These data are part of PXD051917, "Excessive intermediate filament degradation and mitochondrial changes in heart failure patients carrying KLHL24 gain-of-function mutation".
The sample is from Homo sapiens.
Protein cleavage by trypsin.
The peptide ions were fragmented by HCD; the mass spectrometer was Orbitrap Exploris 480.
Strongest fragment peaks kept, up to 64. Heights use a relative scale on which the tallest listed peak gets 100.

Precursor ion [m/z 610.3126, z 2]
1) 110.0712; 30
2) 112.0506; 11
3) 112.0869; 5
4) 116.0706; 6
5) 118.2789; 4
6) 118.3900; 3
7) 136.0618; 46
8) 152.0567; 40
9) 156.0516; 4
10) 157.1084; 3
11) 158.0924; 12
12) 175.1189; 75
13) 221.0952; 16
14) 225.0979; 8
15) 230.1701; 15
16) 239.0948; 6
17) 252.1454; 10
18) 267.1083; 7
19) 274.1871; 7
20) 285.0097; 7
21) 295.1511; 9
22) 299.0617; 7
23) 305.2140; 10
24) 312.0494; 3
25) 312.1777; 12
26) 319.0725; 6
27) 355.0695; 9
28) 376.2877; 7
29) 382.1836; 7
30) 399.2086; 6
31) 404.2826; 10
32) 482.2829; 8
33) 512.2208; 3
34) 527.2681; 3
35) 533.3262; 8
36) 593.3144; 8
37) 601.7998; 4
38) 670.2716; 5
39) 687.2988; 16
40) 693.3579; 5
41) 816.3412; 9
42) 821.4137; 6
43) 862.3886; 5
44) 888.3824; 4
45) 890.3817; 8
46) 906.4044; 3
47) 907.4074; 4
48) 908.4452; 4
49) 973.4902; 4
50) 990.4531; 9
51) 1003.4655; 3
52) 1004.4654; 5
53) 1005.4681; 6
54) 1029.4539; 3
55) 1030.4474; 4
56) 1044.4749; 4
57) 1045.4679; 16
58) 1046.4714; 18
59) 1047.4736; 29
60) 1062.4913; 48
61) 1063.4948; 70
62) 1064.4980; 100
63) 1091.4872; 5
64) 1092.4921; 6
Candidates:
- [+304.2071]-VEC[+57.0215]QSHR	0.99
Formula: C43[13C]7H83N15[15N]2O16S; Error: +0.5 ppm; Explained intensity: 29%; Cleavages seen: 6 of 6; Taxon: Homo sapiens; Observed mass: 1218.611 Da
Identified fragments:
- imm(H), 110.0712
- imm(R-NH3), 112.0869
- y1-H2O, 157.1084
- y1-NH3, 158.0924
- y1, 175.1189
- y2-NH3, 295.1511
- intact tag, 305.2140
- y2, 312.1777
- a1, 376.2877
- y3-NH3, 382.1836
- y3, 399.2086
- b1, 404.2826
- y4, 527.2681
- b2, 533.3262
- prec-NH3++, 601.7998
- y5-NH3, 670.2716
- y5, 687.2988
- b3, 693.3579
- y6, 816.3412
- b4, 821.4137
- b5, 908.4452